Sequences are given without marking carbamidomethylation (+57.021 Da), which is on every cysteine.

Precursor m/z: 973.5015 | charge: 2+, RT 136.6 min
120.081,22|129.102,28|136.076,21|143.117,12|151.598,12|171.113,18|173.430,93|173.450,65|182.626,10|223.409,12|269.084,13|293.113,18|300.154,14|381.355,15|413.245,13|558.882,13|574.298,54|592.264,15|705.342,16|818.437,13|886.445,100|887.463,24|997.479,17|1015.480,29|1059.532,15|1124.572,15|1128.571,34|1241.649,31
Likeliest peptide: GLEYEILLEPNTPWGSK, confident
Modifications: none
Molecular formula: C90H136N20O28
Monoisotopic mass: 1944.9833 Da
Mass error: +2.6 ppm
Cleavages seen: 8 of 16
Protein's organism: Mus musculus
Precursor neutral mass: 1944.988 Da
Peak assignments: 574.298 y5, 886.445 y8, 1015.480 y9, 1128.571 y10, 1241.649 y11, 171.113 b2, 300.154 b3, 592.264 b5, 705.342 b6, 818.437 b7, 129.102 y1-H2O, 997.479 y9-H2O, 143.117 a2, 293.113 EY internal, 136.076 imm. Y

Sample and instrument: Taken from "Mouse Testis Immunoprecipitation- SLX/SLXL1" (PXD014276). The sample comes from Mus musculus. Protein cleavage by trypsin. For these spectra the fragmentation method was HCD.